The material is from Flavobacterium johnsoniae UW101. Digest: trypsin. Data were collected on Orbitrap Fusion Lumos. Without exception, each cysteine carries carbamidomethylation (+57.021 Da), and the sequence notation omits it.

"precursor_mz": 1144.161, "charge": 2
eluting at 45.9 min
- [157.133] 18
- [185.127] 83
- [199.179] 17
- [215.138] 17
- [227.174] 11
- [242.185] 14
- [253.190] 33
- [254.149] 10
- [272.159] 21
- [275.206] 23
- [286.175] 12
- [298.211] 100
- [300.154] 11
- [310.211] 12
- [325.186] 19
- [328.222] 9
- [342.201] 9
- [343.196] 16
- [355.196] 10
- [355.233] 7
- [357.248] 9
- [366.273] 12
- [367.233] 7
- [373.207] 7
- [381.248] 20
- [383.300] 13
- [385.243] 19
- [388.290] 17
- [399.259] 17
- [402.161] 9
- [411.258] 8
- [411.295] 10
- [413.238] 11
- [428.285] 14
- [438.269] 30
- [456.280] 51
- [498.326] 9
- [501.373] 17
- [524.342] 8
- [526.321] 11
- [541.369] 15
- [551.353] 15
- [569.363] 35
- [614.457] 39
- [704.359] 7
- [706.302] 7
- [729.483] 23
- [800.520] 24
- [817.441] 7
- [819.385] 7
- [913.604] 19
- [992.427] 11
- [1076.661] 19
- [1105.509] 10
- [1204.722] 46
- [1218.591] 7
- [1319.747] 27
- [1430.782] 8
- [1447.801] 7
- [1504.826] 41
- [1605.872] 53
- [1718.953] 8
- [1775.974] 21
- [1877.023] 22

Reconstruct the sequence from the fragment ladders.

A precursor at m/z 1144.161 with charge 2+ means a neutral mass of 2286.307 Da.

Beginning at water plus a proton (19.018), read the y ions from the C-terminus:
y2 275.206: +256.188 = possibly K + K
y3 388.290: +113.084 = L/I
y4 501.373: +113.083 = L/I
y5 614.457: +113.084 = L/I
y6 729.483: +115.026 = D
y7 800.520: +71.037 = A
y8 913.604: +113.084 = L/I
y9 1076.661: +163.057 = Y
y? 1204.722: +128.061 = a gap (could be Q, or A + G, in either order)
y? 1319.747: +115.025 = D
y? 1447.801: +128.054 = Q
y? 1504.826: +57.025 = G
y? 1605.872: +101.046 = T
y? 1718.953: +113.081 = L/I
y? 1775.974: +57.021 = G
y? 1877.023: +101.049 = T
Interval from the last y ion to the full peptide (MH+): 410.29 = an unresolved gap

The b series is read from the N-terminus and starts from a proton (1.007):
b2 185.127: +184.120 = a gap (could be A + L/I, in either order)
b3 298.211: +113.084 = L/I
b4 411.295: +113.084 = L/I
b6 569.363: +158.068 = a gap (could be A + S, or G + T, in either order)

Sequence with mass gaps: <gap 184.120>LLTGLTGQD<gap 128.061>YLADLLL<gap 256.188>. Mass does not tell L from I, so L stands for either.

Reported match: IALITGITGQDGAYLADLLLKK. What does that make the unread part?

The gap of 184.120 is IA, calculated 184.121.
The gap of 128.061 is GA, calculated 128.059.
The gap of 256.188 is KK, calculated 256.190.
Whole peptide: calculated 2286.320 Da, measured 2286.307.

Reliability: almost certain
Marked peaks:
157.133	a(2)
185.127	b(2)
199.179	int. LI-CO
215.138	int. IT
227.174	int. LI
242.185	int. LK
254.149	int. ITG-H2O
272.159	int. ITG
275.206	y(2)
298.211	b(3)
300.154	int. LAD
310.211	int. LIT-H2O
328.222	int. LIT
342.201	int. DLL
373.207	int. TGIT
383.300	a(4)
385.243	int. LITG
388.290	y(3)
399.259	int. ALIT
402.161	int. TGQD
411.295	b(4)
413.238	int. LADL
501.373	y(4)
541.369	a(6)
551.353	b(6)-H2O
569.363	b(6)
614.457	y(5)
729.483	y(6)
800.520	y(7)
913.604	y(8)
1076.661	y(9)
1204.722	y(11)
1319.747	y(12)
1430.782	y(13)-NH3
1447.801	y(13)
1504.826	y(14)
1605.872	y(15)
1718.953	y(16)
1775.974	y(17)
1877.023	y(18)